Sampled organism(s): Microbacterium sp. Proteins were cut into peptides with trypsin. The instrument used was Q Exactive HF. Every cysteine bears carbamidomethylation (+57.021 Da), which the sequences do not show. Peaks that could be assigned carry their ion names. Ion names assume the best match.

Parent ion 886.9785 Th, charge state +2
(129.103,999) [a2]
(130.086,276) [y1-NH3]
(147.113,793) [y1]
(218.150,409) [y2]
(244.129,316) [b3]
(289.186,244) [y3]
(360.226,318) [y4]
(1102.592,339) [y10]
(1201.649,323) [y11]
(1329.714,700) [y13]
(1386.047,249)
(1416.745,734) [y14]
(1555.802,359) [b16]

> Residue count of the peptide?
Its length is 18 residues.

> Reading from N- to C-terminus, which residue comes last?
Lysine, symbol K.

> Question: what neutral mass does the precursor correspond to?
With 1.00728 as the proton mass, (m/z − 1.00728) × 2 = 1771.942 Da.

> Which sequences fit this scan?
  VGSLSGAVQTLRDEAAAK (very strong, 99%)